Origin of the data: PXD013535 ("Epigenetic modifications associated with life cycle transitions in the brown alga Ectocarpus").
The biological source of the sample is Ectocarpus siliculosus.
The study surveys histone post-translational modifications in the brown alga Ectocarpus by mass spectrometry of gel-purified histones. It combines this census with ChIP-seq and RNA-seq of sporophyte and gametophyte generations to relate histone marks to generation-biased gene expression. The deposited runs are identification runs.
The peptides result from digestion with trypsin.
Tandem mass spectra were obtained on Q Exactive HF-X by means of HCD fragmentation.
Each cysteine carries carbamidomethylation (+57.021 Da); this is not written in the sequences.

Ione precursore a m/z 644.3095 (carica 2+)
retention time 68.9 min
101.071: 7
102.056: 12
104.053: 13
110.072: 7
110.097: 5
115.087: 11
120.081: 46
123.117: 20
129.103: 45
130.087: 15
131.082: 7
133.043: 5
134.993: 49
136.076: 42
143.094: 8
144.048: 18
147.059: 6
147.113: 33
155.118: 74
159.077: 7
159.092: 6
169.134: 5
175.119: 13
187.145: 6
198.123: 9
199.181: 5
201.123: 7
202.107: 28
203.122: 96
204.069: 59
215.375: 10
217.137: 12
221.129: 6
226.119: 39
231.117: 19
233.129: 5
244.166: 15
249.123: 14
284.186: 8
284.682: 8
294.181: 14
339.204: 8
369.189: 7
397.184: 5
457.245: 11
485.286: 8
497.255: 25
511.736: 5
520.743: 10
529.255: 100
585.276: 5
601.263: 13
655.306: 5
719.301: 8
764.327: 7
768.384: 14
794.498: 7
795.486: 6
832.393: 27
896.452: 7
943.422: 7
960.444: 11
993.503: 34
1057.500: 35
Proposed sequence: VMPQLM(ox)DYFK
Posterior probability: 0.99
Mods: oxidation on M6
Calculated mass: 1286.6039 Da
Matched intensity: 58%
Bond coverage: 7 of 9
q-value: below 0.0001
Protein: protein disulfide-isomerase (Pdi5, D8LG24)
Precursor neutral mass: 1286.604 Da
Order not fixed by the main ion series: V1-M2, M6-D7
Explained peaks: 101.07 -> Imm-Q, 104.05 -> Imm-M, 120.08 -> Imm-F, 129.10 -> y1-H2O, 130.09 -> y1-NH3, 136.08 -> Imm-Y, 147.11 -> y1, 198.12 -> PQ-CO internal, 203.12 -> a2, 226.12 -> PQ internal, 231.12 -> b2, 294.18 -> y2, 339.20 -> PQL internal, 457.25 -> y3, 497.26 -> y8-CH4SO++, 520.74 -> y8-NH3++, 529.26 -> y8++, 601.26 -> PQLM(ox)D internal, 655.31 -> y5-CH4SO, 719.30 -> y5, 764.33 -> PQLM(ox)DY internal, 832.39 -> y6, 896.45 -> y7-CH4SO, 943.42 -> y7-NH3, 960.44 -> y7, 993.50 -> y8-CH4SO, 1057.50 -> y8